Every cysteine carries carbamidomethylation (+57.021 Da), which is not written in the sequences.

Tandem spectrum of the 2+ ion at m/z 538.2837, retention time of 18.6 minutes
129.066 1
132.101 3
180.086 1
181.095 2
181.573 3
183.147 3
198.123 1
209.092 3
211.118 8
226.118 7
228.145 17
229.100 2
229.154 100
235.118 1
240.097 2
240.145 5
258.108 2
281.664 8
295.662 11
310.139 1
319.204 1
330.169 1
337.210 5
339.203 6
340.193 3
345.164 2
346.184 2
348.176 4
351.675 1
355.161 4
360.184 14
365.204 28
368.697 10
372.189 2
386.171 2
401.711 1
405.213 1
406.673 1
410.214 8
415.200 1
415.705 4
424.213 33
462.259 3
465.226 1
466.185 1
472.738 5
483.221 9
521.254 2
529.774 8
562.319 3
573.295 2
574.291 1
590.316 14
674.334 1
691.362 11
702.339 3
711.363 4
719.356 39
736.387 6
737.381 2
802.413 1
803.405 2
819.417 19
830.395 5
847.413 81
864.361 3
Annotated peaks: 229.154 [y2]; 847.413 [b7]; 719.356 [b6]; 424.213 [b7^2]; 365.204 [b3]; 819.417 [a7]; 228.145 [b2]; 590.316 [b5]; 360.184 [b6^2]; 691.362 [a6]; 295.662 [b5^2]; 483.221 [internal-PQEQ]; 211.118 [b2-NH3]; 529.774 [prec-NH3^2]; 226.118 [internal-PQ]; 339.203 [y3-H2O]; 830.395 [b7-NH3]; 472.738 [b8^2]; 337.210 [a3]; 355.161 [internal-PQE]; 711.363 [y6]; 348.176 [b3-NH3]; 562.319 [a5]; 462.259 [b4]; 702.339 [b6-NH3]; 132.101 [y1]; 258.108 [internal-QE]; 573.295 [b5-NH3]; 240.097 [internal-QE-H2O]; 235.118 [internal-HP]; 198.123 [internal-PQ-CO]
Candidate peptides:
- ARHPQEQPL, 0.99
Chemical formula: C46H74N16O14
Monoisotopic mass: 1074.5570 Da
Cleavages seen: 7 of 8
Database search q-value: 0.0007
Precursor neutral mass: 1074.553 Da
Stretches of unproven order: A1-R2

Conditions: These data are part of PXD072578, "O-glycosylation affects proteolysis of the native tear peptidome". The biological source of the sample is Homo sapiens. Endogenous (native) tear fluid peptides were profiled to characterise circulating O-glycopeptides and how O-glycan proximity affects proteolytic cleavage. Tear fluid from two individual donors and one pooled sample was analysed label-free without enzymatic digestion. The sample: material: tear fluid; extract: endogenous peptides (10 kDa filtrate). The workflow contained no protease digestion step. Data were collected with HCD fragmentation on Orbitrap Eclipse.